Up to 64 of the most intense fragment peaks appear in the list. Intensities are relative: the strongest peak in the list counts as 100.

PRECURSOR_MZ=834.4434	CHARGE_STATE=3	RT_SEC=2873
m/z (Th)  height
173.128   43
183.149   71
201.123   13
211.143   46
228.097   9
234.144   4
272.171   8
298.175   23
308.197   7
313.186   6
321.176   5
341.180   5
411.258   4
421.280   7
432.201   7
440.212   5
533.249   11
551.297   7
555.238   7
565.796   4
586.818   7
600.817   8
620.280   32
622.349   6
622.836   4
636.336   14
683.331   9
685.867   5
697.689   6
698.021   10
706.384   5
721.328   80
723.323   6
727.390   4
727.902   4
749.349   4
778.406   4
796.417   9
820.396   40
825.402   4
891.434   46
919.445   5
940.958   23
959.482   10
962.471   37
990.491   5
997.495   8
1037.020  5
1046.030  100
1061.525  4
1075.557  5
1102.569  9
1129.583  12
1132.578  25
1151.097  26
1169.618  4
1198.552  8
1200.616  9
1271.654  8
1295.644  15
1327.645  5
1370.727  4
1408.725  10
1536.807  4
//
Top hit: SIPLPIGGDDKLYGLAAVTSTC(+57.02)PR (very high, 99%)
Elemental formula: C110H181N29O35S
Theoretical neutral mass: 2500.2996 Da
Explained intensity: 77%
Bond coverage: 18 of 23
From protein: Nidogen (NEZAVI_LOCUS6249, A0A9P0H642)
Position in protein: 1279-1302
Observed mass: 2500.308 Da
Order taken from the database: S1-I2, G7-D10, P23-R24
Ion assignments: a2 (173.13), int IP-28 (183.15), b2 (201.12), int IP (211.14), y2 (272.17), b3 (298.18), int PLP (308.20), int GLAA (313.19), b4 (411.26), int IPLP (421.28), y3 (432.20), int PIGGD (440.21), y4 (533.25), int PIGGDD (555.24), y5 (620.28), y6 (721.33), y7 (820.40), y8 (891.43), y18(2+) (940.96), y9 (962.47), y19(2+) (997.50), y20-18(2+) (1037.02), y20(2+) (1046.03), y10 (1075.56), y21(2+) (1102.57), y11 (1132.58), y22(2+) (1151.10), y12 (1295.64), y13 (1408.73), y14 (1536.81)

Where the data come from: Source organism: Nezara viridula. The sample: material: salivary glands; sex and stage: mature female; extract: soluble protein extract, trypsin digest. Proteolysis: trypsin. Acquired on Q Exactive Plus.